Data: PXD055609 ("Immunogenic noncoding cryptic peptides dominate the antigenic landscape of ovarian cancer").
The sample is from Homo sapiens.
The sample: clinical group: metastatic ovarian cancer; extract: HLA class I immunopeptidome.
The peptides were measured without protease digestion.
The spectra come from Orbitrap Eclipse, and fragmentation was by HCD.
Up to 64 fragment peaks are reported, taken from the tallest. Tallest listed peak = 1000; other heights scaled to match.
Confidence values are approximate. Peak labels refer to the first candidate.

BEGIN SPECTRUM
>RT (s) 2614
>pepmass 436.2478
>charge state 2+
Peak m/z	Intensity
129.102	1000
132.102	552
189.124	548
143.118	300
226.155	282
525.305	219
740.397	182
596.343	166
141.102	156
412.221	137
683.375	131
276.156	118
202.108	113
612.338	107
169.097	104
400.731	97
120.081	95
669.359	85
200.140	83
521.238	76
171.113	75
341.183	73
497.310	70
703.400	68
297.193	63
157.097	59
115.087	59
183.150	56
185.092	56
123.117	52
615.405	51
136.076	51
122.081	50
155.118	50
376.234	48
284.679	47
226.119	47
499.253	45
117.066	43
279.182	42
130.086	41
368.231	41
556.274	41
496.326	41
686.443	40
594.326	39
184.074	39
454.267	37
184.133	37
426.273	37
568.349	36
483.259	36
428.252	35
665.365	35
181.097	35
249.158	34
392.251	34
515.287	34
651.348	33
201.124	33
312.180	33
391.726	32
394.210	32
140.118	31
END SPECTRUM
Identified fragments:
m/z 132.102: y1 +L
m/z 189.124: y2 +G
m/z 276.156: y3 +S
m/z 703.400: y7
m/z 400.731: y8²⁺ +P
m/z 169.097: b2 +AP
m/z 297.193: b3 +K
m/z 412.221: b4 +D
m/z 525.305: b5 +I
m/z 596.343: b6 +A
m/z 683.375: b7 +S
m/z 740.397: b8 +G
m/z 171.113: y2-H2O
m/z 391.726: y8-H2O²⁺
m/z 279.182: b3-H2O
m/z 394.210: b4-H2O
m/z 665.365: b7-H2O
m/z 141.102: a2
m/z 497.310: a5
m/z 568.349: a6
m/z 226.155: internal PK
m/z 341.183: internal PKD
m/z 428.252: internal KDIA
m/z 454.267: internal PKDI
m/z 612.338: internal PKDIAS
Rank 1: APKDIASGL
Certainty: confident
PTMs: none; Chemical formula: C38H66N10O13; Precursor mass error: -0.0 ppm; Explained intensity: 52%; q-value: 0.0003; Protein match: Ceruloplasmin (CP, P00450); Location: 185-193